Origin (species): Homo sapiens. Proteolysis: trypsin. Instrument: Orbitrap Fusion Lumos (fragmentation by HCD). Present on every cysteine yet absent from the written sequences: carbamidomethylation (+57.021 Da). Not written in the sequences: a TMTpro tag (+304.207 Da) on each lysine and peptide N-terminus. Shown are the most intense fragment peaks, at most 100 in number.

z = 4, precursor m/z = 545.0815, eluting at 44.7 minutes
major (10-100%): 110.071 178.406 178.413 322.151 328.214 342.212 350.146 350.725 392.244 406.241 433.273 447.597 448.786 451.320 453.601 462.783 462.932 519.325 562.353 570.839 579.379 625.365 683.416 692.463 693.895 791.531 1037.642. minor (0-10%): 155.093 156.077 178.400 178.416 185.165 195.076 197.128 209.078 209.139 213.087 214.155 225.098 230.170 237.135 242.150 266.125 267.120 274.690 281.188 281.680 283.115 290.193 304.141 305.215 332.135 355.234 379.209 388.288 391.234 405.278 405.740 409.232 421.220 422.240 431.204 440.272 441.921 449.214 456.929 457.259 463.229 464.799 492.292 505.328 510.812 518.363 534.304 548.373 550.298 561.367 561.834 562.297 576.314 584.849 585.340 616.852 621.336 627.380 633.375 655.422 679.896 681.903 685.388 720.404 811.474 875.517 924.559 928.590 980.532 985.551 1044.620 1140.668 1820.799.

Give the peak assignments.
451.32 (y(1)+), 579.38 (y(2)+), 290.19 (y(2)++), 692.46 (y(3)+), 791.53 (y(4)+), 928.59 (y(5)+), 464.80 (y(5)++), 1140.67 (y(7)+), 570.84 (y(7)++), 627.38 (y(8)++), 433.27 (b(1)+), 683.42 (b(3)+), 342.21 (b(3)++), 811.47 (b(4)+), 406.24 (b(4)++), 924.56 (b(5)+), 462.78 (b(5)++), 1037.64 (b(6)+), 519.33 (b(6)++), 625.37 (b(8)++), 693.90 (b(9)++), 462.93 (b(9)+++), 561.37 (y(2)-H2O+), 562.35 (y(2)-NH3+), 281.68 (y(2)-NH3++), 510.81 (b(6)-NH3++), 616.85 (b(8)-NH3++), 685.39 (b(9)-NH3++), 405.28 (a(1)+), 518.36 (a(2)+), 655.42 (a(3)+), 209.14 (int. HV-CO), 213.09 (int. PN(deam)), 214.16 (int. QL-CO), 237.14 (int. HV), 242.15 (int. QL), 266.13 (int. HQ), 350.15 (int. PN(deam)H), 355.23 (int. QLL), 379.21 (int. LHQ), 449.21 (int. PN(deam)HV), 463.23 (int. LPN(deam)H), 492.29 (int. LHQL), 562.30 (int. PN(deam)HVL), 110.07 (H immonium), 305.22 (intact tag)

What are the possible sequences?
QLHQLLPN(deam)HVLQK
Confidence in the match: 95%
Also possible: none close